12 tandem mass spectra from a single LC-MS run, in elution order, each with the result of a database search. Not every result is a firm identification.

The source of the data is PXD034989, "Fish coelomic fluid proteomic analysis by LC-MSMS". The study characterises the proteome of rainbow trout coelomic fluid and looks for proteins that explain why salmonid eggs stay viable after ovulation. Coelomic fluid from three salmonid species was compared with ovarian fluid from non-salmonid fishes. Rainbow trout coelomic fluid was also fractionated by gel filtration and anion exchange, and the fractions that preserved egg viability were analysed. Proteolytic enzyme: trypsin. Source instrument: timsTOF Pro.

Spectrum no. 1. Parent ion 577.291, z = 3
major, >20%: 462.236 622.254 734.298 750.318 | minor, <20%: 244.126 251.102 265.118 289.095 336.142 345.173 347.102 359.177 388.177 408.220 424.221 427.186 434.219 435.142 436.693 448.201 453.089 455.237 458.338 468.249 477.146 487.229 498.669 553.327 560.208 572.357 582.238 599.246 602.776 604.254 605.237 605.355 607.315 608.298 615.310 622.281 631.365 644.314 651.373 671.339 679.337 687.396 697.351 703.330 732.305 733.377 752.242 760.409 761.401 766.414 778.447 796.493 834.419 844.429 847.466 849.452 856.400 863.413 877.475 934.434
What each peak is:
ion	m/z
y4	462.236
y5	622.254
y6	750.318
y7	863.413
y8	934.434
y13^2	703.330
b7	697.351
y3-NH3	388.177
y5-H2O	604.254
y5-NH3	605.237
y6-H2O	732.305
y12-NH3^2	644.314
b4-H2O	408.220
b7-H2O	679.337
b9-H2O	849.452
internal SSVA	345.173
internal C(cam)GE	347.102
Sequence: QPVTPSSVAIQC(cam)GETR, 0.90
Order not fixed by the main ion series: Q1-V3, T4-S7, G13-R16

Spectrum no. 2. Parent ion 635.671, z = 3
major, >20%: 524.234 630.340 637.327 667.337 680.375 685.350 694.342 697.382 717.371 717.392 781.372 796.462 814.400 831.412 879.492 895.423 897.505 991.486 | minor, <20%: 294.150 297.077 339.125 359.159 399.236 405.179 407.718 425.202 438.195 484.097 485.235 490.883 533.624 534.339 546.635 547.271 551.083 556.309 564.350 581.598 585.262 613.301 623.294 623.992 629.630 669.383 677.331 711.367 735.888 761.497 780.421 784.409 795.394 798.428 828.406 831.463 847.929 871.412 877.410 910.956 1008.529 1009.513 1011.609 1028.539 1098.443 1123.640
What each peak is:
ion	m/z
y2	294.150
y4	524.234
y5	637.327
y6	694.342
y7	781.372
y8	895.423
b7	697.382
b8	796.462
b9	897.505
y3-H2O	405.179
y8-H2O	877.410
y9-NH3	991.486
b9-H2O	879.492
internal GDSV	359.159
Sequence: LVKPGDSVTLNSGLTEM(ox)K, 0.99
Order not fixed by the main ion series: L1-S7, T15-E16, M17-K18

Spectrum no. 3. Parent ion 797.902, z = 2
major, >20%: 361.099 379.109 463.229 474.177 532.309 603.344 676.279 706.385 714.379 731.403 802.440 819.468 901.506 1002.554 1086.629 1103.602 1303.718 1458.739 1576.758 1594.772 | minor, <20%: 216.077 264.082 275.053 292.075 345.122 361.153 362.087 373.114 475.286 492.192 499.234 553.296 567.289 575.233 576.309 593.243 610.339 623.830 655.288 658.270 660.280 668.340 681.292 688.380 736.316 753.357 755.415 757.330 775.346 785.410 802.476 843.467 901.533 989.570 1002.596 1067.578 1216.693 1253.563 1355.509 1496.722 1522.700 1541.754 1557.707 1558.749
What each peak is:
ion	m/z
y5	475.286
y6	532.309
y7	603.344
y8	731.403
y9	802.440
y10	901.506
y11	1002.554
y12	1103.602
y13	1216.693
y14	1303.718
b2	292.075
b3	379.109
b4	492.192
b5	593.243
y8-NH3	714.379
y9-NH3	785.410
b3-H2O	361.099
b4-H2O	474.177
b5-H2O	575.233
b6-H2O	676.279
b7-H2O	775.346
a2	264.082
Sequence: C(cam)MSLTTVAQAGGISAK, 0.99
Order not fixed by the main ion series: C1-M2, G12-K16

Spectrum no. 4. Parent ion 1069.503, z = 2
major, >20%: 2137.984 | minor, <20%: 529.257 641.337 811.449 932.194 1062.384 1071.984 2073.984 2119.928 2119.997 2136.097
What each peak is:
ion	m/z
b5	641.337
b7	811.449
precursor	2137.984
Sequence: NYLHIGIDAAELQM(ox)GDSM(ox)K, 0.60; something unlisted, 0.40

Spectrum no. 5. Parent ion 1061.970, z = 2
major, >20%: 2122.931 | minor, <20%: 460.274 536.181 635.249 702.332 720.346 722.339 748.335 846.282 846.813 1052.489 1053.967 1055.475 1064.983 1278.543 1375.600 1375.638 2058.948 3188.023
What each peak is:
ion	m/z
y4	460.274
y11	1278.543
y12	1375.600
b5	635.249
b6	748.335
precursor	2122.931
internal LC(cam)DM(ox)	536.181
Sequence: VLC(cam)DM(ox)IPC(cam)GEEEVDEAIK, 0.60; something unlisted, 0.40

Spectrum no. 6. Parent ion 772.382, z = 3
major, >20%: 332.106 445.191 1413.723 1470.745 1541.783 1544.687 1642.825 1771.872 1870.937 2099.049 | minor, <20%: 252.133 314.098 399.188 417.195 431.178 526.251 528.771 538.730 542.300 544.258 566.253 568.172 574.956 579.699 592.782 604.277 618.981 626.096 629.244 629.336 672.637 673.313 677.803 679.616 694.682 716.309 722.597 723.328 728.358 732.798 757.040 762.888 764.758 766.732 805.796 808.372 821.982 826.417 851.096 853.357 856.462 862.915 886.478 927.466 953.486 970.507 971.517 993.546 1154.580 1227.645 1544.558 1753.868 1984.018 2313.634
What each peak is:
ion	m/z
y6	629.336
y8	856.462
y9	970.507
y10^2	542.300
y12	1227.645
y13	1413.723
y14	1470.745
y15	1541.783
y16	1642.825
y17	1771.872
y18	1870.937
y19	1984.018
y20	2099.049
b3	332.106
b4	445.191
b5	544.258
y9-NH3	953.486
y15-NH3^2	762.888
y17-H2O	1753.868
y18-NH3^2	927.466
b3-H2O	314.098
b5-H2O	526.251
a4	417.195
Sequence: ESDIVETAGWGSLNNLGGRPDK, 0.99
Order not fixed by the main ion series: E1-S2, G11-S12, N15-L16, G17-K22

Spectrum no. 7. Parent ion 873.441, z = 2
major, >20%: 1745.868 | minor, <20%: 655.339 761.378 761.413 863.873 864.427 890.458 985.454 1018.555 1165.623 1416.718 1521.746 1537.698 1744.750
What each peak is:
ion	m/z
y7	761.413
y8	890.458
y9	1018.555
y10	1165.623
y12^2	655.339
y14	1521.746
y14^2	761.378
b9	985.454
precursor-H2O^2	864.427
precursor	1745.868
Sequence: (pyro)-QLPDGSFKEESAVLSR, 0.90
Order not fixed by the main ion series: Q1-L2, P3-D4, G5-S6, E10-R16

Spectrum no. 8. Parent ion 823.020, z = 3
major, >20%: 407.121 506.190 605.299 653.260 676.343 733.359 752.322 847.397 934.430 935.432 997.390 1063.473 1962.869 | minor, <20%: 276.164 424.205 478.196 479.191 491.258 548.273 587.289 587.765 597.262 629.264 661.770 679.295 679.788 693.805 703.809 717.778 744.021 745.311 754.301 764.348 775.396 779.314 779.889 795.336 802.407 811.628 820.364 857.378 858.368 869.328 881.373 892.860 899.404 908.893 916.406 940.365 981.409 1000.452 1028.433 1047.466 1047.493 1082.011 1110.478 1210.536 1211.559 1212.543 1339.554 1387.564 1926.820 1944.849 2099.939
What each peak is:
ion	m/z
y2	276.164
y4	491.258
y5	548.273
y6	605.299
y7	676.343
y8	733.359
y9	847.397
y9^2	424.205
y10	934.430
y11	1063.473
y12	1210.536
y13^2	679.295
y15^2	764.348
y17^2	857.378
b4	407.121
b5	506.190
b6	653.260
b7	754.301
b8	869.328
b9	940.365
b10	997.390
b11	1110.478
y6-H2O	587.289
y10-H2O	916.406
y12-NH3^2	597.262
y13-H2O	1339.554
y18-NH3^2	899.404
y19-NH3	1944.849
y21-H2O	2099.939
a5	478.196
y10 isotope	935.432
Sequence: DSM(ox)GVFTDAGLM(ox)FESNGAGGTNTR, 0.99
Order not fixed by the main ion series: D1-G4, T21-N22, T23-R24

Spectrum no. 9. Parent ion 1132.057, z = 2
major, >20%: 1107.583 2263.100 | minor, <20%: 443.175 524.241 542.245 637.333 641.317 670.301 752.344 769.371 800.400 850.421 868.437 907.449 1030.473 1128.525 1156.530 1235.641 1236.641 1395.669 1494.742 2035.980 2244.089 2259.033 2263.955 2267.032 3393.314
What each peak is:
ion	m/z
y4	524.241
y5	637.333
y6	800.400
y9	1107.583
y11	1235.641
y12	1395.669
y13	1494.742
y18	2035.980
b6	670.301
b7	769.371
b8	868.437
b11	1156.530
b7-NH3	752.344
b8-H2O	850.421
precursor	2263.100
internal PDTE	443.175
internal PDTEV	542.245
internal PDTEVV	641.317
y11 isotope	1236.641
Sequence: LNPDTEVVC(cam)GAPPIYLDYAR, 0.90
Order not fixed by the main ion series: L1-N2, P3-E6, G10-A11, P12-I14, D17-R20

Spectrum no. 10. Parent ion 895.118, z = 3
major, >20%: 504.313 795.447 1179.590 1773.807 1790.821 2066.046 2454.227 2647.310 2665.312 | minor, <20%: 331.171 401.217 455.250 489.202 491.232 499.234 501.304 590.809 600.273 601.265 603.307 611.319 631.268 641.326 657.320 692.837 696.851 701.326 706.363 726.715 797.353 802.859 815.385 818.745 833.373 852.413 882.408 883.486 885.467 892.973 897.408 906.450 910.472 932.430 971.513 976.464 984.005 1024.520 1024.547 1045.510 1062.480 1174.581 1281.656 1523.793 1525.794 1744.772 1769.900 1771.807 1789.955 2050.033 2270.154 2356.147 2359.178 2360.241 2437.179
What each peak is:
ion	m/z
y4	504.313
y7	795.447
y8^2	455.250
y9	1024.520
y11^2	590.809
y12	1281.656
y12^2	641.326
y19	2066.046
y21	2270.154
y23	2454.227
y23^3	818.745
b10	1062.480
y13-NH3^2	696.851
y23-NH3	2437.179
b6-H2O	600.273
b6-NH3	601.265
b7-H2O	701.326
b8-NH3	815.385
Sequence: QTPSGFTLDDVIQTGVDNPGHPFIK, 0.90
Order not fixed by the main ion series: Q1-T2, P3-S4, G5-F6, T7-D10, V11-Q13, G15-V16, P19-H21, P22-K25

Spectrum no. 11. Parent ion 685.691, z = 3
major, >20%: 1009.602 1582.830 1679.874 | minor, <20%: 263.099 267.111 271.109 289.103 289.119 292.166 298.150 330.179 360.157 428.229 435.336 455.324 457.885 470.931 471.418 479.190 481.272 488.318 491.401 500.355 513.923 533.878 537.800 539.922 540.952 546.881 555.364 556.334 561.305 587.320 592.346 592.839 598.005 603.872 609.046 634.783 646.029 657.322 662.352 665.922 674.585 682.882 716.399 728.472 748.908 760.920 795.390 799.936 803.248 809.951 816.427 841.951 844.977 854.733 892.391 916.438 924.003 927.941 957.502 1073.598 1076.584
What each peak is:
ion	m/z
y4	500.355
y6	728.472
y9	1073.598
y11^2	682.882
y13	1582.830
y14	1679.874
b2	263.099
y9-CH4SO	1009.602
y10-H2O^2	592.346
y10-NH3^2	592.839
Sequence: FDLPSMYKPTM(ox)LDLVLR, 0.90
Order not fixed by the main ion series: F1-D2, S5-M6, Y7-K8, P9-M11, L12-D13, L14-R17

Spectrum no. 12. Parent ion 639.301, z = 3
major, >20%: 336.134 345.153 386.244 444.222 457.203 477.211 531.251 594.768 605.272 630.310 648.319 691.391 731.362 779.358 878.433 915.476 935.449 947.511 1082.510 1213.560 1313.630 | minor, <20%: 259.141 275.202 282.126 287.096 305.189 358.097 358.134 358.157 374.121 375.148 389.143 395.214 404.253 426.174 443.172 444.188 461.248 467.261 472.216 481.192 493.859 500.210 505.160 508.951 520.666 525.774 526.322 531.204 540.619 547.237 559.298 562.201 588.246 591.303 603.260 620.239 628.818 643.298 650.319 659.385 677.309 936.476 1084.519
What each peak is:
ion	m/z
y2	275.202
y3	404.253
y5	648.319
y6	779.358
y7	878.433
y8	935.449
y9	1082.510
y10	1213.560
b5	457.203
y3-H2O	386.244
y5-H2O	630.310
internal DGN	287.096
internal DGNA	358.134
internal EDE	374.121
internal MEDE	505.160
Sequence: VDGNAFVMFGVMEDEKK, 0.99
Order not fixed by the main ion series: V1-A5, F6-V7, E13-D14